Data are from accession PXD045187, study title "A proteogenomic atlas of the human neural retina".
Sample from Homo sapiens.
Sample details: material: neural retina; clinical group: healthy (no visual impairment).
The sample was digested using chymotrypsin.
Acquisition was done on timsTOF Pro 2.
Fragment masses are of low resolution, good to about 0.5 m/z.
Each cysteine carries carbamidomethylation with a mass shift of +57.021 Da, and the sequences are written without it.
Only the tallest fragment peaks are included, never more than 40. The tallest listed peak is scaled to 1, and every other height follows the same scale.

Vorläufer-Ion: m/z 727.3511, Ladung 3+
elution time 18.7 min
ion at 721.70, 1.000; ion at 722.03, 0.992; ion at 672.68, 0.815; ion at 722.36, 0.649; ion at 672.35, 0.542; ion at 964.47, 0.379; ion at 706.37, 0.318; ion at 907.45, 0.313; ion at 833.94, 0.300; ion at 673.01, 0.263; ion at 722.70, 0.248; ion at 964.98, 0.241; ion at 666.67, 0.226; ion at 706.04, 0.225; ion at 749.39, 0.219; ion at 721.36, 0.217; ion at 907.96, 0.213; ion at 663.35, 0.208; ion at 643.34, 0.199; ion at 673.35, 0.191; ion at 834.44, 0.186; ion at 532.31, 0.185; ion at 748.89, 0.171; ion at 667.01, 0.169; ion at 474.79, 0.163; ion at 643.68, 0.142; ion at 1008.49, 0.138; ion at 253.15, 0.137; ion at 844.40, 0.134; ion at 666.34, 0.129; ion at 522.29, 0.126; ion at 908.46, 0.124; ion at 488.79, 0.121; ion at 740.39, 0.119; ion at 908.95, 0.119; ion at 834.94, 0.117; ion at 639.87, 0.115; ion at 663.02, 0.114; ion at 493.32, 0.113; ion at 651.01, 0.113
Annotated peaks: 253.15 = y2, 844.40 = y16^2, 493.32 = b4, 488.79 = b9^2, 532.31 = b10^2, 639.87 = b12^2, 748.89 = b14^2, 833.94 = b16^2, 907.45 = b17^2, 964.47 = b18^2, 672.68 = b19^3, 721.70 = parent-H2O^3
Peptide call: KQVHPDTGISSKAM(ox)GIM(ox)NSF, very likely, 90%
PTMs: oxidation on M14 and oxidation on M17
Calculated mass: 2179.0402 Da
Explained intensity: 36%
Backbone bonds with an ion: 9 of 19
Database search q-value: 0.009
Precursor neutral mass: 2179.031 Da
Residues whose order the peaks leave open: K1-H4, P5-I9, S11-K12, A13-M14, G15-I16